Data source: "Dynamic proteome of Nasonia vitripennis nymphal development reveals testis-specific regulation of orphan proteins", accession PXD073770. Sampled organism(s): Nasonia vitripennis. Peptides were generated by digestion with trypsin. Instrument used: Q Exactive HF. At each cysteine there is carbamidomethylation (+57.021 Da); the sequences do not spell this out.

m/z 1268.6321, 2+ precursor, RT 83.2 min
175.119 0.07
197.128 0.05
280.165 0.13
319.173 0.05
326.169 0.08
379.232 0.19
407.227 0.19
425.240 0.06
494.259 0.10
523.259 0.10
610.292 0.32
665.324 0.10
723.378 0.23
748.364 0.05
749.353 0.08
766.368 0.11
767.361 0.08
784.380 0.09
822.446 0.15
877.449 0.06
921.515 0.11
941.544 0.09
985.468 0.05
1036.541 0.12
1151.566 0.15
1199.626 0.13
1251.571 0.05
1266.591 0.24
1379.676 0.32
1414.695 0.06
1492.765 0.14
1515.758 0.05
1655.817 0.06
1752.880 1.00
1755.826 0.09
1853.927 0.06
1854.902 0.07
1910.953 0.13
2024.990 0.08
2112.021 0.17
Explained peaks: y1 +R 175.119; y3 +SG 319.173; y5 +GF 523.259; y6 +S 610.292; y7 +I 723.378; y8 +V 822.446; y9 +V 921.515; y10 +D 1036.541; y11 +D 1151.566; y12 +D 1266.591; y13 +I 1379.676; y14 +I 1492.765; y15 +Y 1655.817; y16 +P 1752.880; y17 +T 1853.927; y18 +G 1910.953; y19 +N 2024.990; y20 +S 2112.021; b3 +EPV 326.169; b4 +V 425.240; b8 784.380; b4-18 407.227; b5-18 494.259; b7-18 665.324; b8-18 766.368; b8-17 767.361; internal PV 197.128
Rank 1: EPVVSNGTPYIIDDDVVISGFSGR
Match confidence: 99%
Modified residues: none
Molecular formula: C112H174N28O39
Calculated monoisotopic mass: 2535.2493 Da
Explained intensity: 80%
Bonds covered: 19 of 23
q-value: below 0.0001
Source protein: Fatty acid synthase (100121447, A0A7M7GC03)
Location: 15-38
Taxon: Nasonia vitripennis
Neutral mass: 2535.250 Da
Order not fixed by the main ion series: E1-V3, G20-F21, S22-G23